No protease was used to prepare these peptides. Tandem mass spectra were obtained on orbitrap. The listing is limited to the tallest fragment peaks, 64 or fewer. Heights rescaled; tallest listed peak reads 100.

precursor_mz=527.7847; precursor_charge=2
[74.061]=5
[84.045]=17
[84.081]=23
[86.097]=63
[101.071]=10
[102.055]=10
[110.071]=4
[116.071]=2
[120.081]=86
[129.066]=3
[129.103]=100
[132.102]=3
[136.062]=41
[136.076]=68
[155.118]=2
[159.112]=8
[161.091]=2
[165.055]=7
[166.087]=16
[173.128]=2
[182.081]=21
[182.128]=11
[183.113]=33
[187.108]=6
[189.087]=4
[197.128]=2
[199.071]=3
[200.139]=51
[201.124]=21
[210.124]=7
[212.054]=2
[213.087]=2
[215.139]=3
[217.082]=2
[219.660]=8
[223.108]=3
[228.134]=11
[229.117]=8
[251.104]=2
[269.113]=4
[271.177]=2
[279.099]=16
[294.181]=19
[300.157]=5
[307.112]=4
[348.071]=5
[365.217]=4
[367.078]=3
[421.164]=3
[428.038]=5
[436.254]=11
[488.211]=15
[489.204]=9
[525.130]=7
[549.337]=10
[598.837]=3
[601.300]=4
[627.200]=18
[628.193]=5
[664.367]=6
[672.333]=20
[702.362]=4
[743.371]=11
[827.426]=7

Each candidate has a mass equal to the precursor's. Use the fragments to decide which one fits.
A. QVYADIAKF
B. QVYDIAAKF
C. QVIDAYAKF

Result: B, QVYDIAAKF.

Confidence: near certain, 99%
Peak assignments: [(166.087, "y1"), (294.181, "y2"), (365.217, "y3"), (436.254, "y4"), (549.337, "y5"), (664.367, "y6"), (827.426, "y7"), (228.134, "b2"), (210.124, "b2-H2O"), (488.211, "b4-H2O"), (489.204, "b4-NH3"), (601.300, "b5-H2O"), (672.333, "b6-H2O"), (743.371, "b7-H2O"), (101.071, "a1"), (200.139, "a2"), (201.124, "internal DI-CO"), (229.117, "internal DI"), (251.104, "internal YD-CO"), (271.177, "internal AAK"), (279.099, "internal YD"), (300.157, "internal DIA"), (84.045, "imm(Q-NH3)"), (84.081, "imm(K-NH3)"), (86.097, "imm(L/I)"), (120.081, "imm(F)"), (136.076, "imm(Y)")]